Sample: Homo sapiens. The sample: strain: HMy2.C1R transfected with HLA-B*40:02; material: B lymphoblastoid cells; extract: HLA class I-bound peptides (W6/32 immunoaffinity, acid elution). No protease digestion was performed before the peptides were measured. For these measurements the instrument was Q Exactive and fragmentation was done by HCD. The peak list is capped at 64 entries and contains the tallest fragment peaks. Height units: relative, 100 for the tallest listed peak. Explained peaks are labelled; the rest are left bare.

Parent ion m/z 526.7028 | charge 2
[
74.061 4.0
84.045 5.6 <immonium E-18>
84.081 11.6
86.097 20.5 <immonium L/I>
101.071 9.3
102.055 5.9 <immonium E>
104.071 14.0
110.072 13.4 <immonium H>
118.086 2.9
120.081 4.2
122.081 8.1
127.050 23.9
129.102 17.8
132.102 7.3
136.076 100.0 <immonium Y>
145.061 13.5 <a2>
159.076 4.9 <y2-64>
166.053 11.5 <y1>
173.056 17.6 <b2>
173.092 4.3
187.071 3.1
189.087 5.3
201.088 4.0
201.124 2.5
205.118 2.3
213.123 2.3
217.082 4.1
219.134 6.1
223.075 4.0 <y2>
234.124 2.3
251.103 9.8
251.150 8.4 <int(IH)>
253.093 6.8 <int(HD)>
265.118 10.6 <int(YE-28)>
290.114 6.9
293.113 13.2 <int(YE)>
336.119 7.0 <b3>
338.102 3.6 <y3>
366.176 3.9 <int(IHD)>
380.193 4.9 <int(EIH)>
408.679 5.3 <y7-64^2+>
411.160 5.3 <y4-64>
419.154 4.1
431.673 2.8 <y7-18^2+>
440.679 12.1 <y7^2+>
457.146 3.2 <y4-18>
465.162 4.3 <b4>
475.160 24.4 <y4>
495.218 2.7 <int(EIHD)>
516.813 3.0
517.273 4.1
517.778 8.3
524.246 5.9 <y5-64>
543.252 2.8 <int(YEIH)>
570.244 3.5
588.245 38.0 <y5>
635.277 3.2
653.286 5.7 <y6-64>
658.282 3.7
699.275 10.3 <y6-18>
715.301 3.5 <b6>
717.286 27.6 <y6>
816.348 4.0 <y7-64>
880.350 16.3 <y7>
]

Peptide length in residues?
Peptide length = 9 residues.

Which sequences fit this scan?
GDYEIHDGM(ox) (almost certain)

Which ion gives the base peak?
m/z 136.076 represents immonium Y, namely the immonium ion of tyrosine.

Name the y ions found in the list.
y1, y2, y3, y4, y5, y6 and y7.